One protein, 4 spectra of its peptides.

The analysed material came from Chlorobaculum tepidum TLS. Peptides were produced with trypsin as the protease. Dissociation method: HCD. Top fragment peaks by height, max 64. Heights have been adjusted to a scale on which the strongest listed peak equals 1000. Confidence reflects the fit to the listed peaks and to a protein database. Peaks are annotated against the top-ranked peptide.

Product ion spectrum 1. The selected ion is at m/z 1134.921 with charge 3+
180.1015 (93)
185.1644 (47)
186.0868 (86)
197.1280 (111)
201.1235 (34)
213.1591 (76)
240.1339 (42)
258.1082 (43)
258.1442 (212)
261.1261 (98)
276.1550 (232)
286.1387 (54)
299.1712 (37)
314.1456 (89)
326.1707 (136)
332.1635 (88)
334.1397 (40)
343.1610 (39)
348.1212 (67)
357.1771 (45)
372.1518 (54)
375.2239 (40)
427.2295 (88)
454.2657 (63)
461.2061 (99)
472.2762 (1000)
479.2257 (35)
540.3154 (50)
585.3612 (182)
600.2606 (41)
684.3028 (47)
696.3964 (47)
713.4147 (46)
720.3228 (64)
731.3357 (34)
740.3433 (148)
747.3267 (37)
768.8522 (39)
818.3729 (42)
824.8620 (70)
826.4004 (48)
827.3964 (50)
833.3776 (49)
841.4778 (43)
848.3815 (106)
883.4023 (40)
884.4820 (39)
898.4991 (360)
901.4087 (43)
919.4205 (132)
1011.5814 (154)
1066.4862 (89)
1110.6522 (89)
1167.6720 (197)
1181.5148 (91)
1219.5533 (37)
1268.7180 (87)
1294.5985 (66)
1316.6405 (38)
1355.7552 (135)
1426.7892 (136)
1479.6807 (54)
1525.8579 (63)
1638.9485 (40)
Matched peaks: 185.1644 (internal VL-CO) | 186.0868 (internal NA) | 197.1280 (b2-CH4SO) | 213.1591 (internal VL) | 258.1082 (internal AGE) | 258.1442 (y2-H2O) | 261.1261 (b2) | 276.1550 (y2) | 286.1387 (internal GEV) | 299.1712 (internal LNA) | 314.1456 (internal GQQ) | 326.1707 (internal PVE) | 332.1635 (b3) | 334.1397 (internal AFD) | 343.1610 (internal DLN) | 348.1212 (internal M(ox)AE) | 357.1771 (internal AGEV) | 372.1518 (internal NAGE) | 375.2239 (y3) | 427.2295 (internal IGQQ) | 454.2657 (y4-H2O) | 461.2061 (b4) | 472.2762 (y4) | 585.3612 (y5) | 696.3964 (y6-NH3) | 713.4147 (y6) | 720.3228 (b7) | 841.4778 (y7) | 848.3815 (b8) | 898.4991 (y8) | 901.4087 (b9-H2O) | 919.4205 (b9) | 1011.5814 (y9) | 1066.4862 (b10) | 1110.6522 (y10) | 1167.6720 (y11) | 1181.5148 (b11) | 1268.7180 (y12) | 1294.5985 (b12) | 1355.7552 (y13) | 1426.7892 (y14) | 1479.6807 (b14) | 1525.8579 (y15) | 1638.9485 (y16)
Likeliest peptide: LM(ox)AESTAQAFDLNAGEVLVASTGVIGQQLPVEK
Estimated confidence: firm, 99%
Other contenders: none close

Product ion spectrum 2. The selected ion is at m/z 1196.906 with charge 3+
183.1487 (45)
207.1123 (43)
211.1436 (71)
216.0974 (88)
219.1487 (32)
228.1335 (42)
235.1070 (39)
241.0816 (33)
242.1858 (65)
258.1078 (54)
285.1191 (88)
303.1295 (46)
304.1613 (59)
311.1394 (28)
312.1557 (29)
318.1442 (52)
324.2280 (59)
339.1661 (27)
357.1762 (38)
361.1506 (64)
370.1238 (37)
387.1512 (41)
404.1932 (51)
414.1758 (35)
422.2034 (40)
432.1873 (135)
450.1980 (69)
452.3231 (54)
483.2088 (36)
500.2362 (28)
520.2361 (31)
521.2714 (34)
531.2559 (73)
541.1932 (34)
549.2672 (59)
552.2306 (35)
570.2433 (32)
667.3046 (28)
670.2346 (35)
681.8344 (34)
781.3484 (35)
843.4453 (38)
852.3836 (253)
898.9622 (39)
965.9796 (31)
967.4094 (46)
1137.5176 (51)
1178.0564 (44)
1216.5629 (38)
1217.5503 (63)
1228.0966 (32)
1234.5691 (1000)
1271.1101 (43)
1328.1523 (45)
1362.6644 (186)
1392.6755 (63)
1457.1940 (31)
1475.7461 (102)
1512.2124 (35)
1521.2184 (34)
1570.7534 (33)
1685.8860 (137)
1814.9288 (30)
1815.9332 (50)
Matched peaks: 183.1487 (internal PI-CO) | 207.1123 (internal SF-CO) | 211.1436 (internal PI) | 216.0974 (b3) | 228.1335 (internal VQ) | 235.1070 (internal SF) | 242.1858 (internal LK) | 258.1078 (internal QE) | 285.1191 (b4-H2O) | 303.1295 (b4) | 304.1613 (y2) | 311.1394 (internal YF) | 324.2280 (internal PIL) | 339.1661 (internal VQE-H2O) | 357.1762 (internal VQE) | 387.1512 (internal QEE) | 422.2034 (a5) | 432.1873 (b5-H2O) | 450.1980 (b5) | 452.3231 (internal PILK) | 500.2362 (internal QEEL) | 520.2361 (y4) | 521.2714 (a6) | 531.2559 (b6-H2O) | 541.1932 (internal YFDD) | 549.2672 (b6) | 667.3046 (y5) | 681.8344 (y12++) | 781.3484 (y6) | 843.4453 (y15++) | 852.3836 (y7) | 898.9622 (y16-H2O++) | 967.4094 (y8) | 1137.5176 (y10) | 1234.5691 (y11) | 1271.1101 (y22++) | 1362.6644 (y12) | 1475.7461 (y13) | 1512.2124 (y26-NH3++) | 1685.8860 (y15) | 1814.9288 (y16) | 1815.9332 (y16 isotope)
Likeliest peptide: SGASFVQEELSVYFDDEPILKPGLDANFSEER
Estimated confidence: firm, 99%
Other contenders: none close

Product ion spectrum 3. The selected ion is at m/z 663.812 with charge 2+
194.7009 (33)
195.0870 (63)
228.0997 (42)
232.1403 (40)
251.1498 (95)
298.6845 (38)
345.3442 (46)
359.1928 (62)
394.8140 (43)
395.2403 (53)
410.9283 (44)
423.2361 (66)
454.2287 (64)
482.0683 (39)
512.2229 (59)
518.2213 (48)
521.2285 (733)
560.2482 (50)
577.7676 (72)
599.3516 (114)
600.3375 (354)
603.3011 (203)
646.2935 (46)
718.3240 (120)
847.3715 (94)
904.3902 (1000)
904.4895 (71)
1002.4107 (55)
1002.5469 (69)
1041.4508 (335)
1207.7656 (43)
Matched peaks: 195.0870 (internal HG) | 232.1403 (y2) | 251.1498 (internal IH) | 395.2403 (a4) | 423.2361 (b4) | 512.2229 (y9-H2O++) | 521.2285 (y9++) | 577.7676 (y10++) | 603.3011 (y5) | 718.3240 (y6) | 847.3715 (y7) | 904.3902 (y8) | 1041.4508 (y9)
Likeliest peptide: TAIHGEDANWGR
Estimated confidence: firm, 99%
Other contenders: none close

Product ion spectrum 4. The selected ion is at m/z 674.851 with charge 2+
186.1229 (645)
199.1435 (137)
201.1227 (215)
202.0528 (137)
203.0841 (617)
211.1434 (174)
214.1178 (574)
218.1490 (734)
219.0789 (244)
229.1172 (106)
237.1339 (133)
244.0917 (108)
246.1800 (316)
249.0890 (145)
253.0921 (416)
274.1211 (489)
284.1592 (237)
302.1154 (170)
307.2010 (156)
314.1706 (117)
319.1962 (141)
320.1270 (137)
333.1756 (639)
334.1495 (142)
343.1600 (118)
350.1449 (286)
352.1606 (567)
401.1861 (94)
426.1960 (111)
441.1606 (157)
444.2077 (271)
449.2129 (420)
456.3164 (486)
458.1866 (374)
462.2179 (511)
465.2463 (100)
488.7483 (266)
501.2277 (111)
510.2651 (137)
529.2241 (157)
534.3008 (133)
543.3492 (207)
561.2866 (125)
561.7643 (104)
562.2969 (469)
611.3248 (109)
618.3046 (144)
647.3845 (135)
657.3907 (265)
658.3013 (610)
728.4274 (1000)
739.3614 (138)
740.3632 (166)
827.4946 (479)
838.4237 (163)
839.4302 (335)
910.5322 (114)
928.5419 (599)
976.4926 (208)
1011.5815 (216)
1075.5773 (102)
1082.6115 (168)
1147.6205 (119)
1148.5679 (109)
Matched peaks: 203.0841 (b2) | 246.1800 (y2) | 274.1211 (b3) | 302.1154 (internal AM(ox)T-H2O) | 320.1270 (internal AM(ox)T) | 456.3164 (y4) | 543.3492 (y5) | 657.3907 (y6) | 728.4274 (y7) | 827.4946 (y8) | 910.5322 (y9-H2O) | 928.5419 (y9) | 1011.5815 (y10-CH4SO) | 1075.5773 (y10) | 1082.6115 (y11-CH4SO)
Likeliest peptide: MAAM(ox)TVANSPLVK
Estimated confidence: firm, 99%
Other contenders: none close

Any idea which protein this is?
Arginine biosynthesis bifunctional protein ArgJ (argJ, P59611).

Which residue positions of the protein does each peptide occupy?
LMAESTAQAFDLNAGEVLVASTGVIGQQLPVEK (98-130), MAAMTVANSPLVK (298-310), TAIHGEDANWGR (311-322), SGASFVQEELSVYFDDEPILKPGLDANFSEER (330-361).

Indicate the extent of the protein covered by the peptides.
90 of 404 residues covered (22%).